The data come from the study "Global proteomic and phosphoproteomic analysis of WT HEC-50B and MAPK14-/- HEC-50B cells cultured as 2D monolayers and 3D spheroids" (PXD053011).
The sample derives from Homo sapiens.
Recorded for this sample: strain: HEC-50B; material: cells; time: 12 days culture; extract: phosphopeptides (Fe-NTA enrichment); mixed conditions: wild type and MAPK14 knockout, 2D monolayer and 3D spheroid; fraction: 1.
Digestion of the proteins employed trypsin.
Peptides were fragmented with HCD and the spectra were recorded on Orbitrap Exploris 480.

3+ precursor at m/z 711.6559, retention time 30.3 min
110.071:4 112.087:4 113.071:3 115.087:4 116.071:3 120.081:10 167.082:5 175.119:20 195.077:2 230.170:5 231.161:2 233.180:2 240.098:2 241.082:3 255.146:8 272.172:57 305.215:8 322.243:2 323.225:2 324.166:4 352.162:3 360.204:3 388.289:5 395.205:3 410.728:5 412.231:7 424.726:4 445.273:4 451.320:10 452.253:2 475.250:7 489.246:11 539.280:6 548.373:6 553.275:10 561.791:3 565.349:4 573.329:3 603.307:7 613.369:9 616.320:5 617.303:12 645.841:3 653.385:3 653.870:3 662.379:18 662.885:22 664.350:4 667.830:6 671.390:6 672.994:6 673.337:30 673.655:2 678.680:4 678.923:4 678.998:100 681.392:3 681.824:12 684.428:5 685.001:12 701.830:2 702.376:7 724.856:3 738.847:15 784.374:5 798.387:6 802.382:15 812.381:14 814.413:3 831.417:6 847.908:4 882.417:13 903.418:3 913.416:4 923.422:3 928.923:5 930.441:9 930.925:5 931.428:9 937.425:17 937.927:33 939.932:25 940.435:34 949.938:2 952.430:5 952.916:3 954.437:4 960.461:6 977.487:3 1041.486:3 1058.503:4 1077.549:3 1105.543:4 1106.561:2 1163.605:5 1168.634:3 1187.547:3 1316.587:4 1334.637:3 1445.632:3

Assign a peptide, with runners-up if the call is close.
[TMTpro]-REEEEQQEGGFAS[Phospho]PR, confident, 99%

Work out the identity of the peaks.
immonium R-NH3 = 112.087 | immonium F = 120.081 | y1 = 175.119 | b1++ = 231.161 | y2-NH3 = 255.146 | y2 = 272.172 | whole tag = 305.215 | b3++ = 360.204 | y4-H3PO4 = 412.231 | b4++ = 424.726 | b5++ = 489.246 | b6++ = 553.275 | b2-NH3 = 573.329 | y6-H3PO4 = 616.320 | b7++ = 617.303 | y7-H3PO4 = 673.337 | prec-H3PO4+++ = 678.998 | b8++ = 681.824 | b9-NH3++ = 701.830 | b3-NH3 = 702.376 | b10++ = 738.847 | y8-H3PO4 = 802.382 | b11++ = 812.381 | b4-NH3 = 831.417 | b12++ = 847.908 | b13-H3PO4++ = 882.417 | y9-H3PO4 = 930.441 | b5-NH3 = 960.461 | b5 = 977.487 | y10-H3PO4 = 1058.503 | a6 = 1077.549 | b6 = 1105.543 | y11-H3PO4 = 1187.547 | y12-H3PO4 = 1316.587 | y13-H3PO4 = 1445.632

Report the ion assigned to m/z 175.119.
m/z 175.119, ion y1, the last residue (R), charge 1+.